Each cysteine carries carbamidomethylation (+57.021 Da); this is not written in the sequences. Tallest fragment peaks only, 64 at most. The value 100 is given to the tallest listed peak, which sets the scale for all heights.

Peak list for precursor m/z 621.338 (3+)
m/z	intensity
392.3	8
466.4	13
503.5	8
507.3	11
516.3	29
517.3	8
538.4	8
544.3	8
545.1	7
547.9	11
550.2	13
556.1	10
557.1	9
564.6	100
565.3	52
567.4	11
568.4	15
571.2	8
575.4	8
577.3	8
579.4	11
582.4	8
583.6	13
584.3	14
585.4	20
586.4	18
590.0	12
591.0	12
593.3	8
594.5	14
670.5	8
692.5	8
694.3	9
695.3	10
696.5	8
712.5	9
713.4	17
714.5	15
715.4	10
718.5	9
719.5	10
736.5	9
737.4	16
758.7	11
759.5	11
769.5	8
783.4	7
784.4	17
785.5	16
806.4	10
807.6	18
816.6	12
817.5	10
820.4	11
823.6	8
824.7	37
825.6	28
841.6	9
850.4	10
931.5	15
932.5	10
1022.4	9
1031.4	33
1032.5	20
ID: NVK[Label:2H(4)]EVLEDFAEDGEK[Label:2H(4)]K[Label:2H(4)] (very high, 99%)
Modifications: a SILAC label on K3, a SILAC label on K15 and a SILAC label on K16; Chemical formula: C80H116[2H]12N20O30; Cleavages seen: 5 of 15; Protein's organism: Homo sapiens; Order not fixed by the main ion series: N1-V2, K3-E4, V5-F9, D12-K16
Peak labels: y8 2+ or b8 2+ 466.4; b10 2+ 575.4; y5 584.3; b6-NH3 670.5; y12 2+ 694.3; y6 713.4; y7 784.4; y14 2+ 824.7; y8 or b8 931.5

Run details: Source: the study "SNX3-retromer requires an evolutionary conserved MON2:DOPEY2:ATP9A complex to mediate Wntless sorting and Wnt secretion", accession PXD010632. Sample source (organism): Homo sapiens. The study identifies interaction partners of the retromer-associated sorting nexin SNX3 in human cells to understand how SNX3-retromer sorts the Wnt chaperone Wntless. GFP, GFP-SNX3 and GFP-SNX12 expressing RPE-1 cells were SILAC-labelled, immunoisolated with GFP traps, pooled and analysed together in one multiplexed LC-MS/MS dataset. The sample: strain: RPE-1; material: cell lysate; extract: GFP nanotrap immunoprecipitation; silac channels: GFP (light), GFP-SNX3 (medium), GFP-SNX12 (heavy). Peptides were generated by digestion with trypsin. Acquisition: CID on LTQ Orbitrap Velos. Fragment tolerance: 0.5 m/z.